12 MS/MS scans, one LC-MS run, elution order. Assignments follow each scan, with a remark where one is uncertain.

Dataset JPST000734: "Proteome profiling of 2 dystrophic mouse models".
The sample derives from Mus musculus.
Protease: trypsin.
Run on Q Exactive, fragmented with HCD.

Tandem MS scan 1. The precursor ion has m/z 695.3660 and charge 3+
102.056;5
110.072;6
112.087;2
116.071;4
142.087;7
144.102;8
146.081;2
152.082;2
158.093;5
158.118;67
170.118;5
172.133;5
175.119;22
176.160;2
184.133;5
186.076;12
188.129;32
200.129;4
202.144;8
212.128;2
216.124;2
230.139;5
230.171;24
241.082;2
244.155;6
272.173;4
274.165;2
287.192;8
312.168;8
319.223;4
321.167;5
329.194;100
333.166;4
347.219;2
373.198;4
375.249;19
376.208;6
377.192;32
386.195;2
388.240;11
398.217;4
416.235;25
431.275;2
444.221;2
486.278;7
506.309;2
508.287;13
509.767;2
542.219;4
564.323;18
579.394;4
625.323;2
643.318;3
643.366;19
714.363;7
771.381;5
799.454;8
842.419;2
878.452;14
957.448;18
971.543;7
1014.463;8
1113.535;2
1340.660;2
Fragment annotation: y1 175.12, y2 272.17, y3 329.19, y4 444.22, y7 971.54, y7²⁺ 486.28, y9²⁺ 564.32, b1 287.19, b2 416.24, b6 714.36, b7 771.38, b8 842.42, b9 957.45, b10 1014.46, b11 1113.54, b15²⁺ 878.45, y1-NH3 158.09, y3-NH3 312.17, a2 388.24, int(P(ox)GK(tmt)D) 643.37, immonium E 102.06, immonium R-NH3 112.09, whole tag 230.17
Peptide: (tmt)-GEP(ox)GGAGADGVP(ox)GK(tmt)DGPR
Match confidence: 70%
Precursor neutral mass: 2083.076 Da

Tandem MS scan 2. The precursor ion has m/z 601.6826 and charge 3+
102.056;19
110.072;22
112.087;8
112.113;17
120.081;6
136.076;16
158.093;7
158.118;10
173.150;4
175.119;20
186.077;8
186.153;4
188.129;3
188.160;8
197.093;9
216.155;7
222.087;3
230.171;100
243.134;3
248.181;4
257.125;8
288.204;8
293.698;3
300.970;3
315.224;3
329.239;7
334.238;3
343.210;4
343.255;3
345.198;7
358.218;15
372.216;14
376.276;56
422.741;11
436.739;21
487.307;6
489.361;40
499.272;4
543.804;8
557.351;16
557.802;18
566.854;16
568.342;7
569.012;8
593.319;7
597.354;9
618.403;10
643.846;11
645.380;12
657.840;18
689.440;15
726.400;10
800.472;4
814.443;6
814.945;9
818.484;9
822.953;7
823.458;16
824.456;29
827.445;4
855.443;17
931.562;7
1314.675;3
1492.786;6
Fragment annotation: y1 376.28, y2 489.36, y3 618.40, y4 689.44, y5 818.48, y6 931.56, b3²⁺ 372.22, b4²⁺ 436.74, b6²⁺ 557.80, b7²⁺ 593.32, b8 1314.68, b8²⁺ 657.84, y5-H2O 800.47, b2-NH3 597.35, b3-NH3 726.40, b4-NH3 855.44, immonium E 102.06, immonium R-NH3 112.09, whole tag 230.17
Peptide: (tmt)-RK(succ)EEIEAEIK(tmt)
Match confidence: 90%
Theoretical neutral mass: 1802.0191 Da
Precursor mass error: +3.8 ppm
Intensity explained: 50%
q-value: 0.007
Species: Mus musculus
Precursor neutral mass: 1802.026 Da

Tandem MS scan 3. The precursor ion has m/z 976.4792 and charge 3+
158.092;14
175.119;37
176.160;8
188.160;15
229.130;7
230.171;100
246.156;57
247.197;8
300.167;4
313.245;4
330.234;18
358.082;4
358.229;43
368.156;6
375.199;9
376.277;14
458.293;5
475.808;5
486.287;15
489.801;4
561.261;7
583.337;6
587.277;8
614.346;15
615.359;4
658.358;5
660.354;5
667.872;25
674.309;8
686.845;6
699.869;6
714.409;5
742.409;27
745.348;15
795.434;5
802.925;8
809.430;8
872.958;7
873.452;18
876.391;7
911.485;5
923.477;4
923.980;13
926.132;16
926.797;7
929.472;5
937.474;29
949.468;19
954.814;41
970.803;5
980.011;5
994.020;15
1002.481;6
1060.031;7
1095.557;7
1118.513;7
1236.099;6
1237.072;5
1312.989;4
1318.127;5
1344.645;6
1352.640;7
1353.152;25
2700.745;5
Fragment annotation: y1 175.12, y2 246.16, y3 375.20, b1 358.23, b2 486.29, b3 614.35, b4 742.41, b5 873.45, b6 1002.48, b10²⁺ 872.96, b11²⁺ 937.47, b12²⁺ 994.02, y1-NH3 158.09, y2-NH3 229.13, y8-CH4SO 876.39, y10-CH4SO 1118.51, a1 330.23, a2 458.29, a4 714.41, precursor-CH4SO³⁺ 954.81, whole tag 230.17
Peptide: (tmt)-QQQQMEQEK(tmt)QELM(ox)ASMEEAR with an M+1 precursor
Match confidence: 60%
Next best: (tmt)-QQQQMEQEK(tmt)QELMASM(ox)EEAR with an M+1 precursor [40%]
Species: Mus musculus
Precursor neutral mass: 2926.416 Da (M+1 peak)

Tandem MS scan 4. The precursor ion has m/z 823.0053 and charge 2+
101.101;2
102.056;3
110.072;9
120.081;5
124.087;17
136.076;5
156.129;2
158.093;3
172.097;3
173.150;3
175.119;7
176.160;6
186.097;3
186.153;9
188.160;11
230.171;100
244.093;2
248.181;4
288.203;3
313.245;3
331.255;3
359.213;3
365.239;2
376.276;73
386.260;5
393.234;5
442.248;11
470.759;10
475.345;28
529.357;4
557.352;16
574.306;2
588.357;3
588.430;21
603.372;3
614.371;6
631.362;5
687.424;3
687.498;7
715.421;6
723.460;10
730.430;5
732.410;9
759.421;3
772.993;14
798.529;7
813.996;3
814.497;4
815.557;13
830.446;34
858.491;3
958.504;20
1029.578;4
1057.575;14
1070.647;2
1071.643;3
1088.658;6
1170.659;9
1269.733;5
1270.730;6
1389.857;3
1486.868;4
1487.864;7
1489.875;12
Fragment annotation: y1 376.28, y2 475.35, y3 588.43, y4 687.50, y5 815.56, y8 1088.66, b2 557.35, b3 614.37, b4 715.42, b5 830.45, b6 958.50, b7 1057.58, b8 1170.66, b9 1269.73, y5-NH3 798.53, y8-H2O 1070.65, a2 529.36, a4 687.42, a7 1029.58, precursor-H2O²⁺ 814.00, precursor-NH3²⁺ 814.50, int(DQ) 244.09, whole tag 230.17, y8-H2O+i 1071.64, b9+i 1270.73
Peptide: (tmt)-VK(succ)GTDQVLVK(tmt)
Match confidence: 90%
Theoretical neutral mass: 1643.9864 Da
Precursor mass error: +5.9 ppm
Intensity explained: 64%
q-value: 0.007
Species: Mus musculus
Precursor neutral mass: 1643.996 Da

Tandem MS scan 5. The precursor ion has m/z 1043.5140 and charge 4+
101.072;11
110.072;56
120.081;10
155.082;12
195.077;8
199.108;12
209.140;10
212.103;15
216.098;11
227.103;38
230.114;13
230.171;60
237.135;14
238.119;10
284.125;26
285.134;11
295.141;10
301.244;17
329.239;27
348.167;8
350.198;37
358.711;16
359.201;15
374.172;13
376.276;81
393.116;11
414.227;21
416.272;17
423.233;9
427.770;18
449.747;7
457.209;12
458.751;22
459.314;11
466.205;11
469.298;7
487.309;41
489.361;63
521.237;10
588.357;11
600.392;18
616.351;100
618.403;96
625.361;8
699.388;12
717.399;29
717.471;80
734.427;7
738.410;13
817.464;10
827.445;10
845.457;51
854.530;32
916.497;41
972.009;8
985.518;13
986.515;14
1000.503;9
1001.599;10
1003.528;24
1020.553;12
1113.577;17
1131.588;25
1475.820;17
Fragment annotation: y1 376.28, y2 489.36, y3 618.40, y4 717.47, y5 854.53, y5²⁺ 427.77, y6 1001.60, y8²⁺ 625.36, y10 1475.82, y10²⁺ 738.41, b1 329.24, b2 416.27, b3 487.31, b4 616.35, b5 717.40, b6 845.46, b7 916.50, b8 1003.53, b9 1131.59, y3-H2O 600.39, b3-H2O 469.30, b5-H2O 699.39, b6-H2O 827.45, b8-H2O 985.52, b9-H2O 1113.58, a1 301.24, a3 459.31, a4 588.36, a6 817.46, int(GP) 155.08, int(PE-CO) 199.11, int(HV-CO) 209.14, int(TQ-H2O) 212.10, int(SQ) 216.10, int(PE) 227.10, int(TQ) 230.11, int(HV) 237.14, int(PEG) 284.13, int(FH) 285.13, int(PEF) 374.17, immonium Q 101.07, immonium H 110.07, immonium F 120.08, whole tag 230.17, b8-H2O+i 986.52
Peptide: (tmt)-VSAETQASQPEGP(ox)GTGPMEEGHEAAPEFTFHVEIK(tmt) with an M+2 precursor
Match confidence: 60%
Next best: (tmt)-VSAETQASQPEGPGTGPM(ox)EEGHEAAPEFTFHVEIK(tmt) with an M+2 precursor [25%]
Species: Mus musculus
Precursor neutral mass: 4170.027 Da (M+2 peak)

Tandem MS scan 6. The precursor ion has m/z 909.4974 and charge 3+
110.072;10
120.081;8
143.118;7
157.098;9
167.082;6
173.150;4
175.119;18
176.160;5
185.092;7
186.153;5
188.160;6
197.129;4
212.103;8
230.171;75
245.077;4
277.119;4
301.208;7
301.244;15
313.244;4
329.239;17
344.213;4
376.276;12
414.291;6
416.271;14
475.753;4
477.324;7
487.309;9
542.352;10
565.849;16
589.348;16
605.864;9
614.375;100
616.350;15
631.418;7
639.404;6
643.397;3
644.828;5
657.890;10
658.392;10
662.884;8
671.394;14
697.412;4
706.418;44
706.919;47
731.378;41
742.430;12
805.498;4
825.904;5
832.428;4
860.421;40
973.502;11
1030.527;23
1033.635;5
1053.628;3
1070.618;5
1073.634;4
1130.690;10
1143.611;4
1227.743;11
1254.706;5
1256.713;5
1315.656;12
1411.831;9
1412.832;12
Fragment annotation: y1 175.12, y5 589.35, y7 1033.64, y8 1130.69, y8²⁺ 565.85, y9 1227.74, y9²⁺ 614.38, y10²⁺ 657.89, y11 1411.83, y11²⁺ 706.42, b1 329.24, b2 416.27, b3 487.31, b4 616.35, b5 731.38, b6 860.42, b7 973.50, b8 1030.53, b9 1143.61, b11 1315.66, y9-NH3²⁺ 605.86, y11-H2O²⁺ 697.41, a1 301.24, a6 832.43, int(PS-CO) 157.10, int(PS-H2O) 167.08, int(PS) 185.09, int(PV) 197.13, int(EN(deam)) 245.08, int(PSK(tmt)) 542.35, int(PPSK(tmt)) 639.40, immonium F 120.08, whole tag 230.17, y10²⁺+i 658.39, y11²⁺+i 706.92, y11+i 1412.83
Peptide: (tmt)-VSAEN(deam)EIGIGDPSPPSK(tmt)PVFAR
Match confidence: 99%
Theoretical neutral mass: 2725.4692 Da
Precursor mass error: +0.4 ppm
Intensity explained: 79%
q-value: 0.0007
Species: Mus musculus
Precursor neutral mass: 2725.470 Da

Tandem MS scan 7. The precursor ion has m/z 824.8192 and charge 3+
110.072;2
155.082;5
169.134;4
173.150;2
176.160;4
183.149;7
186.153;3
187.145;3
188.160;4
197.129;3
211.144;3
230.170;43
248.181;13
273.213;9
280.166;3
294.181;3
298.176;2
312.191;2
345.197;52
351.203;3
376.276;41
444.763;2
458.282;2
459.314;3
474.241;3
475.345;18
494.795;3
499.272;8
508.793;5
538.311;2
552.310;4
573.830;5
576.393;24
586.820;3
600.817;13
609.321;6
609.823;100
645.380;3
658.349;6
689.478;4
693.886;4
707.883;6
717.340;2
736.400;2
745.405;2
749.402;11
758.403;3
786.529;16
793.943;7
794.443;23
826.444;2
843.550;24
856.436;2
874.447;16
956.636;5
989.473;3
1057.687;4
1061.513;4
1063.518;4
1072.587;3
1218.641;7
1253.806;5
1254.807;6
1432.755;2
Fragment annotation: y1 376.28, y2 475.35, y3 576.39, y4 689.48, y5 786.53, y6 843.55, y7 956.64, y8 1057.69, y10 1253.81, b1 345.20, b2 474.24, b4²⁺ 444.76, b5²⁺ 508.79, b6²⁺ 552.31, b7 1218.64, b7²⁺ 609.82, b8²⁺ 658.35, b9²⁺ 707.88, b10²⁺ 758.40, b7-H2O²⁺ 600.82, b10-H2O²⁺ 749.40, int(GP) 155.08, int(PV-CO) 169.13, int(PL-CO) 183.15, int(PV) 197.13, int(PL) 211.14, int(PVT-H2O) 280.17, int(PLT-H2O) 294.18, int(PVT) 298.18, int(PLT) 312.19, whole tag 230.17, y10+i 1254.81
Peptide: (tmt)-N(deam)EK(tmt)GQSDPVTIGPLTVK(tmt) with an M+1 precursor
Match confidence: 90%
Theoretical neutral mass: 2470.4251 Da
Intensity explained: 73%
Species: Mus musculus
Precursor neutral mass: 2471.436 Da (M+1 peak)

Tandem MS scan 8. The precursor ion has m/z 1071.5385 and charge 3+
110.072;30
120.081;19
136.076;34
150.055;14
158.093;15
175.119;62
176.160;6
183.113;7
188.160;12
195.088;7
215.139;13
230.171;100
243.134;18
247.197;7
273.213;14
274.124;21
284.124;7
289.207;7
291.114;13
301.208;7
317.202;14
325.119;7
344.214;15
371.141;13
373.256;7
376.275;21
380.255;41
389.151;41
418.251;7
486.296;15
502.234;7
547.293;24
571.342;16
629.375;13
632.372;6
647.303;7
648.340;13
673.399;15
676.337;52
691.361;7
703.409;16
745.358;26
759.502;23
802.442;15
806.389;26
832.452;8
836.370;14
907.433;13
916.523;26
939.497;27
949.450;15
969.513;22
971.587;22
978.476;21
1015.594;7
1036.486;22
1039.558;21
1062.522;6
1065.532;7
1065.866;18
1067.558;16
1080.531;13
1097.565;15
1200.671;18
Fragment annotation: y1 175.12, y3 373.26, y9 916.52, y10 1015.59, y12 1200.67, b1 301.21, b4 691.36, b5 806.39, b6 907.43, b7 978.48, y1-NH3 158.09, a1 273.21, immonium H 110.07, immonium F 120.08, immonium Y 136.08, whole tag 230.17
Peptide: (tmt)-ANFEDTATYSAVATN(deam)SHGQVSTNAAVVVR with an M+2 precursor
Match confidence: 85%
Theoretical neutral mass: 3209.5792 Da
Intensity explained: 35%
Species: Mus musculus
Precursor neutral mass: 3211.594 Da (M+2 peak)

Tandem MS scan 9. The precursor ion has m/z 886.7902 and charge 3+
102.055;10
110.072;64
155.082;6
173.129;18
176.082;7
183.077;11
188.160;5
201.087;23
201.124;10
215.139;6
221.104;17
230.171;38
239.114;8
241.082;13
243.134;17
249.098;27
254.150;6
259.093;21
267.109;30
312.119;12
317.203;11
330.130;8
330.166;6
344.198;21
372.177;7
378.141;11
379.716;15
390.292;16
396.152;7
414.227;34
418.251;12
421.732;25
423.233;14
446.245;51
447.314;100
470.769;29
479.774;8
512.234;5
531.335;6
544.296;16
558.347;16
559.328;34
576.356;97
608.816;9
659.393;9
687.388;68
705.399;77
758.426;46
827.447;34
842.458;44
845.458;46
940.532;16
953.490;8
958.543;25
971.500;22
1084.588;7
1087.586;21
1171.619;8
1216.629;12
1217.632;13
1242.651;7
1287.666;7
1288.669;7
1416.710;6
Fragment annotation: none
Peptide: unknown
Precursor neutral mass: 2657.349 Da

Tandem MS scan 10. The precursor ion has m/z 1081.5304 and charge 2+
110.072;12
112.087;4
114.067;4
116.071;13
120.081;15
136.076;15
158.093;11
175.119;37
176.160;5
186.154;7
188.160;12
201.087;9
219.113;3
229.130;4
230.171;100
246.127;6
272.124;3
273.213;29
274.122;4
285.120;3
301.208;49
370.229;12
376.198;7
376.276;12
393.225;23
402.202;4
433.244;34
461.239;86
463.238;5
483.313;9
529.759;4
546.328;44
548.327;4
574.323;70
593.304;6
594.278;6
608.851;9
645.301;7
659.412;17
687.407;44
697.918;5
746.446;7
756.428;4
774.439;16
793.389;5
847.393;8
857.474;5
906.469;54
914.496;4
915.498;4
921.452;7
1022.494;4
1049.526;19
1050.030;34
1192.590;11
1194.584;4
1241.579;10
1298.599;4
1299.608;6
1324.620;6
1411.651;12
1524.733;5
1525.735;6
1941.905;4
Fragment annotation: y1 175.12, y3 393.23, y5 593.30, y7 793.39, y8 906.47, y11 1241.58, b1 301.21, b2 461.24, b3 574.32, b4 687.41, b5 774.44, y1-NH3 158.09, y2-NH3 229.13, y3-NH3 376.20, y12-CH4SO 1324.62, y13-CH4SO 1411.65, y14-CH4SO 1524.73, b5-H2O 756.43, b6-CH4SO 857.47, b7-CH4SO 914.50, b9-CH4SO 1192.59, a1 273.21, a2 433.24, a3 546.33, a4 659.41, a5 746.45, precursor-CH4SO²⁺ 1049.53, int(GE(me)) 201.09, int(FA) 219.11, int(C(cam)L-CO) 246.13, int(GE(me)A) 272.12, int(C(cam)L) 274.12, immonium R-NH3 112.09, immonium F 120.08, immonium Y 136.08, whole tag 230.17, b7-CH4SO+i 915.50, precursor-CH4SO²⁺+i 1050.03, y14-CH4SO+i 1525.74
Peptide: (tmt)-AC(cam)LISM(ox)GYDLGE(me)AEFAR
Match confidence: 85%
Theoretical neutral mass: 2161.0387 Da
Precursor mass error: +3.5 ppm
Intensity explained: 83%
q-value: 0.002
Species: Mus musculus
Precursor neutral mass: 2161.046 Da

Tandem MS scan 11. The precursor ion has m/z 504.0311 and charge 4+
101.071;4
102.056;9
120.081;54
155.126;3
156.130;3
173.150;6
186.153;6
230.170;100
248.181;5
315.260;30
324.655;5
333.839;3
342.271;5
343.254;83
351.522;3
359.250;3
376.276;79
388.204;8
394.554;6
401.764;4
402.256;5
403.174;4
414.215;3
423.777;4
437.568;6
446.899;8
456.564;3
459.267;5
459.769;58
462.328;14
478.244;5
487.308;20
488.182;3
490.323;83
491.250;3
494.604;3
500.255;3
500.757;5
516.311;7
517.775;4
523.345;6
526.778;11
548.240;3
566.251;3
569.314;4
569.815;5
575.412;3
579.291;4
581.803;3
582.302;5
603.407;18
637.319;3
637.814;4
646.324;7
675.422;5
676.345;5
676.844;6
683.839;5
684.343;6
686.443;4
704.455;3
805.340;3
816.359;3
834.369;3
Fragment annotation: y1 376.28, y4 675.42, y7²⁺ 526.78, b1 343.25, b2 490.32, b3 603.41, b4 704.46, y1-NH3 359.25, y2-H2O 487.31, y7-H2O²⁺ 517.78, y8-H2O²⁺ 581.80, y9-H2O²⁺ 646.32, b4-H2O 686.44, a1 315.26, a2 462.33, a3 575.41, int(FLTE) 491.25, int(PLE(ca)GL) 548.24, immonium Q 101.07, immonium E 102.06, immonium F 120.08, whole tag 230.17, y8-H2O²⁺+i 582.30
Peptide: (tmt)-IFLTEQPLEGLEK(tmt) with a calcium ion in place of two protons (+37.947 Da) (unlocalised)
Match confidence: 90%
Species: Mus musculus
Precursor neutral mass: 2012.095 Da

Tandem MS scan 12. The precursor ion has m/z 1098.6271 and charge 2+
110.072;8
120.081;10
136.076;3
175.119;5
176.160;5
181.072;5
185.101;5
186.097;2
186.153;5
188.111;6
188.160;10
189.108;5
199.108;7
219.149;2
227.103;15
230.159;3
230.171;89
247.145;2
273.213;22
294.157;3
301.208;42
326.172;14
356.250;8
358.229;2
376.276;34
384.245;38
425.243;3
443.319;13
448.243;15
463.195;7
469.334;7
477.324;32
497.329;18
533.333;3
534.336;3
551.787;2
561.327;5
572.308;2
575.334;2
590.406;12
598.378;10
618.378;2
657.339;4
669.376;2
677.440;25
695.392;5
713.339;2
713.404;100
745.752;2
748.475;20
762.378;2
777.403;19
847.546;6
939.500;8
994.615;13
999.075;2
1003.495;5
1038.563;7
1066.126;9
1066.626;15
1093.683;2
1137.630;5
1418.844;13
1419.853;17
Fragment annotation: y1 376.28, y2 477.32, y3 590.41, y4 677.44, y5 748.48, y6 847.55, y7 994.62, y8 1093.68, y11 1418.84, b1 301.21, b2 448.24, b3 561.33, b5 777.40, b7 1003.50, b2-CH4SO 384.25, b3-CH4SO 497.33, b4-CH4SO 598.38, b5-CH4SO 713.40, b7-CH4SO 939.50, b8-CH4SO 1038.56, b9-CH4SO 1137.63, a1 273.21, a3 533.33, precursor-CH4SO²⁺ 1066.13, int(PEV) 326.17, int(PEVV) 425.24, int(PEVVF) 572.31, immonium F 120.08, whole tag 230.17, a3+i 534.34, precursor-CH4SO²⁺+i 1066.63, y11+i 1419.85
Peptide: (tmt)-AM(ox)ITDPEVVFVASLTK(tmt) with an M+1 precursor
Match confidence: 99%
Theoretical neutral mass: 2194.2325 Da
Intensity explained: 80%
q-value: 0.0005
Species: Mus musculus
Precursor neutral mass: 2195.240 Da (M+1 peak)